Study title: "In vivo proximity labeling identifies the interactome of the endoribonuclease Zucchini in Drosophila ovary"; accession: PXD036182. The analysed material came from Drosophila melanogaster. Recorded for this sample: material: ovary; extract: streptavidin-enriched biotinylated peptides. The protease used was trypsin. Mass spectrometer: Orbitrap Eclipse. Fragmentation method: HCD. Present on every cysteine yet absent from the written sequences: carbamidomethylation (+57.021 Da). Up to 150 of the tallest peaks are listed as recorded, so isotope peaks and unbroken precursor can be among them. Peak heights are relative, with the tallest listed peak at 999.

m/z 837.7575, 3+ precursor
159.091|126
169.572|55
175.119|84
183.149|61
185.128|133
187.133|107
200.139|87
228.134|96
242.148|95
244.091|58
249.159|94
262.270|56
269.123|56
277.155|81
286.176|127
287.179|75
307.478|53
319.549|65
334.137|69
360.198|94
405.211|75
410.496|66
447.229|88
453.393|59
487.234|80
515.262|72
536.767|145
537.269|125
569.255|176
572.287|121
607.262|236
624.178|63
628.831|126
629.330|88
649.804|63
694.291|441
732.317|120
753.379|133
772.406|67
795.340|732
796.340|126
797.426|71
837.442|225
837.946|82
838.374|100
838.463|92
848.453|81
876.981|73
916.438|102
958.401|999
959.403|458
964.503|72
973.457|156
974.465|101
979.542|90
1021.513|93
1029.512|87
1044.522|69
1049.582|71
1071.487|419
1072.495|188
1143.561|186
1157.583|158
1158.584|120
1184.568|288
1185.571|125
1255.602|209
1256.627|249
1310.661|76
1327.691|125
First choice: LAPEENVYLQVALLYTSCSGQR 99%
Mass error: +1.3 ppm
Intensity explained: 63%
Backbone bonds with an ion: 15 of 21
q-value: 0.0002
Source protein: Secretory 24CD, isoform C (Sec24CD, M9PC99)
Position in protein: 899-920
Species: Drosophila melanogaster
Measured neutral mass: 2510.251 Da
Stretches of unproven order: L1-A2, P3-V7, G20-Q21
Ion assignments: 175.12 = y1; 185.13 = b2; 200.14 = QV-28 internal; 228.13 = QV internal; 242.15 = LQ internal; 244.09 = EN internal; 249.16 = YL-28 internal; 277.16 = YL internal; 360.20 = y3; 405.21 = YLQ internal; 447.23 = y4; 569.26 = PEENV internal; 607.26 = y5; 694.29 = y6; 732.32 = PEENVY internal; 753.38 = b7; 795.34 = y7; 796.34 = y7 isotope; 916.44 = b8; 958.40 = y8; 959.40 = y8 isotope; 1029.51 = b9; 1071.49 = y9; 1072.50 = y9 isotope; 1157.58 = b10; 1158.58 = b10 isotope; 1184.57 = y10; 1185.57 = y10 isotope; 1255.60 = y11; 1310.66 = b12-17; 1327.69 = b12